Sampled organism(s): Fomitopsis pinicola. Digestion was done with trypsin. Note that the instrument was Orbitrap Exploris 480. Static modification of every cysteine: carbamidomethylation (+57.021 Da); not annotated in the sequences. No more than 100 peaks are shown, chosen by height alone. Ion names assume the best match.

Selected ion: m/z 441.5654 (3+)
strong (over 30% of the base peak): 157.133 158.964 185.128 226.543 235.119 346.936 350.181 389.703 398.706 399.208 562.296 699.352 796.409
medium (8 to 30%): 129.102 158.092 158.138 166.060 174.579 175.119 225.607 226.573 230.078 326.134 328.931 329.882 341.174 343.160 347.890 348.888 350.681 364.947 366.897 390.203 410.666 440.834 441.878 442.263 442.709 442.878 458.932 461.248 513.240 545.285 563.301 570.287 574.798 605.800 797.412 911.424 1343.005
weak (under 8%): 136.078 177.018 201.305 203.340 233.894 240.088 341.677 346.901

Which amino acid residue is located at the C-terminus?
R = arginine.

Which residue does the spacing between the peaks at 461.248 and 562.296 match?
The residue mass of threonine (T) is 101.048, which matches the gap of 101.048.

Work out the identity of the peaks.
y1 +R 175.119
y4 +NAT 461.248
y5 +T 562.296
y6 +H 699.352
y6^2 350.181
y7 +P 796.409
y7^2 398.706
y8 +D 911.424
y9^2 +N 513.240
b2 +LA 185.128
b11^2 574.798
y1-17 158.092
y6-18^2 341.174
y7-18^2 389.703
a2 157.133
int ND 230.078
int PH 235.119
int LND 343.160
a2+i 158.138
y6-18^2+i 341.677
y6^2+i 350.681
y7-18^2+i 390.203
y7^2+i 399.208
y5+i 563.301
y7+i 797.412

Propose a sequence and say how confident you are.
LALNDPHTNATR
Certainty: 99%

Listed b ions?
b2 and b11.

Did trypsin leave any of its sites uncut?
No site was missed.

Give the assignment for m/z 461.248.
The identity of the m/z 461.248 peak is y4: the last 4 residues (NATR), charge 1+.